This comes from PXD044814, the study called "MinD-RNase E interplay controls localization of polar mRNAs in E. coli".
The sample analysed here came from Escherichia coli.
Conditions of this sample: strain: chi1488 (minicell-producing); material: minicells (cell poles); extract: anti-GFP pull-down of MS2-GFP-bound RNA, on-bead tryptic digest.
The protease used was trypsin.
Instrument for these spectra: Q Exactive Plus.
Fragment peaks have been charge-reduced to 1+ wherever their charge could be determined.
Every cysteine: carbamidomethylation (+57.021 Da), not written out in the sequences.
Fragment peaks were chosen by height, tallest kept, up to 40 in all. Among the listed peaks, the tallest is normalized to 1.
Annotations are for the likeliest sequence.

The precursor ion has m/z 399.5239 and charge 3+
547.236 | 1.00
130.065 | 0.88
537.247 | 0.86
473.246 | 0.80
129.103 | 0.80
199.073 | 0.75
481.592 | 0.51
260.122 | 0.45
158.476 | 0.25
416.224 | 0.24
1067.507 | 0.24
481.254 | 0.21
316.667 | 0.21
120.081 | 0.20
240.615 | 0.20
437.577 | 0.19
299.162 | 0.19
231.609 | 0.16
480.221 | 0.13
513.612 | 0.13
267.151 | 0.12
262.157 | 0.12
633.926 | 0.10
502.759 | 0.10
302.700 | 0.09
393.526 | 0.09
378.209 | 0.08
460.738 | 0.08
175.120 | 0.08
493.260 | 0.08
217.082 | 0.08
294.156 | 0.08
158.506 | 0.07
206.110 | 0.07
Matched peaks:
y1 175.120
y4 480.221
y4(2+) 240.615
y5 537.247
b2 217.082
b5 547.236
y4-CH4SO 416.224
y4-H2O(2+) 231.609
y5-CH4SO 473.246
y5-H2O(2+) 260.122
y6-H2O(2+) 316.667
b2-H2O 199.073
p-H2O(3+) 393.526
Possible identities:
1. SEKSDLGGTM[+15.9949]R: confident, 99%
Modifications: oxidation on M10
Error: -0.4 ppm
Bond coverage: 5 of 10
Order not shown by the fragments: S1-E2, K3-D5, G8-M10